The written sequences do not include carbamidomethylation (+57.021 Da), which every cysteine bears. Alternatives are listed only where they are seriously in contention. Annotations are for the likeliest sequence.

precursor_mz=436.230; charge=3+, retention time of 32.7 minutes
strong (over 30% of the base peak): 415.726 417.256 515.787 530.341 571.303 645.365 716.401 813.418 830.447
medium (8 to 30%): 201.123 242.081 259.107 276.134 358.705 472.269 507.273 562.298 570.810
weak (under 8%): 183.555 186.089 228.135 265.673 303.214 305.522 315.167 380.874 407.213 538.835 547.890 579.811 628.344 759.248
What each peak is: y2 (303.214) | y3 (417.256) | y4 (530.341) | y4(2+) (265.673) | y5 (645.365) | y6 (716.401) | y6(2+) (358.705) | y7 (830.447) | y7(2+) (415.726) | y8(2+) (472.269) | y9(2+) (515.787) | y10(2+) (579.811) | b2 (276.134) | y5-NH3 (628.344) | y7-NH3 (813.418) | y7-NH3(2+) (407.213) | y9-NH3(2+) (507.273) | y10-H2O(2+) (570.810) | y10-NH3(2+) (571.303) | b2-NH3 (259.107) | int. SL (201.123) | int. LN (228.135) | int. SLN (315.167)
Best candidate: FQSLNADINKR via the M+1 peak
Reliability: probable, 90%
Mods: none
Molecular formula: C56H92N18O18
Monoisotopic mass: 1304.6837 Da
Matched intensity: 90%
Source protein: Leukocyte elastase inhibitor (SERPINB1, P30740)
Taxon: Homo sapiens
Stretches of unproven order: K10-R11

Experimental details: Biological source: Homo sapiens. For digestion, trypsin was used. Peptides were fragmented with HCD.